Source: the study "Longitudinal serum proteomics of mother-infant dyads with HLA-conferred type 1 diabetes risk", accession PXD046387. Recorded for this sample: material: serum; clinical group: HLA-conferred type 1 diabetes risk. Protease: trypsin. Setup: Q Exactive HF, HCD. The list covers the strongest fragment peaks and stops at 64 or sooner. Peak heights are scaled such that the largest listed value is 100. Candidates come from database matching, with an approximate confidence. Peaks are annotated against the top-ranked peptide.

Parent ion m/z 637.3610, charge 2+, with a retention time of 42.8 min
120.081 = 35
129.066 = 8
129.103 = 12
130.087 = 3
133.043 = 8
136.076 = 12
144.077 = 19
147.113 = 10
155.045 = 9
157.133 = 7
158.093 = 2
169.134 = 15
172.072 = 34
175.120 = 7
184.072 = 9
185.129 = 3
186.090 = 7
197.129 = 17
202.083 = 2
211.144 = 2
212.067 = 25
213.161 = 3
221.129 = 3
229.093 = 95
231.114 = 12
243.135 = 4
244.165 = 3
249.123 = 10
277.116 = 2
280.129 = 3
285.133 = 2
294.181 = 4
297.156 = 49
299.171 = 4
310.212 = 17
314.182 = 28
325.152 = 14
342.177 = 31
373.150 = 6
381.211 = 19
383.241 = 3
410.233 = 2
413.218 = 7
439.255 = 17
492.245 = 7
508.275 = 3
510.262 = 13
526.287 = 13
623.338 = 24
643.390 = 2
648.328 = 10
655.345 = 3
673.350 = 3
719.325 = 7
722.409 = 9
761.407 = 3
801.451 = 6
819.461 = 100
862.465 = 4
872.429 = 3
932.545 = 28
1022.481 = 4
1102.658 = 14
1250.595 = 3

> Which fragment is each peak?
120.081 (F immonium); 129.103 (y1-H2O); 130.087 (y1-NH3); 144.077 (a1); 147.113 (y1); 169.134 (int. PV-CO); 172.072 (b1); 197.129 (int. PV); 211.144 (int. LP); 212.067 (b2-NH3); 213.161 (int. VL); 229.093 (b2); 243.135 (int. LE); 294.181 (y2); 310.212 (int. LPV); 314.182 (a3); 325.152 (b3-NH3); 342.177 (b3); 381.211 (y3); 410.233 (y7^2+); 439.255 (int. PVLE); 492.245 (y4-H2O); 510.262 (y4); 526.287 (int. PVLES); 623.338 (y5); 722.409 (y6); 801.451 (y7-H2O); 819.461 (y7); 932.545 (y8); 1102.658 (y10)

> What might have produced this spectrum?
{"(carb)-QGLLPVLESFK": "fairly confident"}

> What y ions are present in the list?
y1, y2, y3, y4, y5, y6, y7, y8 and y10.